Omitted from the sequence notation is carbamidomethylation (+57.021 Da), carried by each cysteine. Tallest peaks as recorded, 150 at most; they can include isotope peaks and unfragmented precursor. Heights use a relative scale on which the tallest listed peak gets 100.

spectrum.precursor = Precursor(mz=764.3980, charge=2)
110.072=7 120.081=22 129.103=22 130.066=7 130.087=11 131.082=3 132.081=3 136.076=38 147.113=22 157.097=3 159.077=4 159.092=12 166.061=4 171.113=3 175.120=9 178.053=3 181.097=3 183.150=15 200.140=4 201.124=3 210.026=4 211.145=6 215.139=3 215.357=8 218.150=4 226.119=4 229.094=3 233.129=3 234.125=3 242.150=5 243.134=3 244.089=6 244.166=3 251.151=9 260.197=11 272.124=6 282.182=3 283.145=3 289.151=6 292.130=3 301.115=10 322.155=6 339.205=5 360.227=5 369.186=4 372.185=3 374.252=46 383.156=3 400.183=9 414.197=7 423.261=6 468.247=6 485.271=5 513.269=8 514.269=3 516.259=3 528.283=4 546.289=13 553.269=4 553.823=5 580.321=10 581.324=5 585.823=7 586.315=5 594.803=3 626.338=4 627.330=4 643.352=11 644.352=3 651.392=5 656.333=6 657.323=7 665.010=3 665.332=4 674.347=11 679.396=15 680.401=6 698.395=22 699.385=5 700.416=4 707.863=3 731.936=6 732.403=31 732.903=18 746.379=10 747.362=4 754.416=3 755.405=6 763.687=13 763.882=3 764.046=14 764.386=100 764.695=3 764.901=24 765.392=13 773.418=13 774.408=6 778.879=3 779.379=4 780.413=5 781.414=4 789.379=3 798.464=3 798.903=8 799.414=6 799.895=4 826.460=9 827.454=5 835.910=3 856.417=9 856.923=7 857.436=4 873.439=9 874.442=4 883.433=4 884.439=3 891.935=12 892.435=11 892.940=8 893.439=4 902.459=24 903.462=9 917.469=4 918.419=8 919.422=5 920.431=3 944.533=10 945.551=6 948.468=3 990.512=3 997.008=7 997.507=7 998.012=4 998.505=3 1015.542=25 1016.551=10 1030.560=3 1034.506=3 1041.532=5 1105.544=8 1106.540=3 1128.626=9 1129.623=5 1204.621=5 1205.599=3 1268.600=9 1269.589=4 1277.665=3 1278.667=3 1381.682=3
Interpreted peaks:
- 147.113: y1
- 360.227: y3
- 546.289: y5
- 674.347: y6
- 773.418: y7
- 902.459: y8
- 1015.542: y9
- 1128.626: y10
- 157.097: b2
- 272.124: b3
- 400.183: b4
- 513.269: b5
- 130.087: y1-NH3
- 528.283: y5-H2O
- 656.333: y6-H2O
- 657.323: y6-NH3
- 383.156: b4-NH3
- 129.103: a2
- 485.271: a5
- 301.115: int(GDQ)
- 414.197: int(GDQL)
- 514.269: b5 13C
- 903.462: y8 13C
- 1016.551: y9 13C
- 1129.623: y10 13C
Plausible peptides:
1. VGDQLLEVQGENVK - fairly confident
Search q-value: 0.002 | Source protein: peptidylprolyl isomerase (Esi_0197_0055, D8LHP1) | Species: Ectocarpus siliculosus | Measured neutral mass: 1526.781 Da

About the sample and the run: The sample was taken from Ectocarpus siliculosus. Conditions of this sample: strain: Ec32; material: histones from isolated nuclei; extract: acid-extracted histones, SDS-PAGE gel band, protease digest. Proteins were proteolysed with trypsin. For these measurements the instrument was Q Exactive HF-X and fragmentation was done by HCD.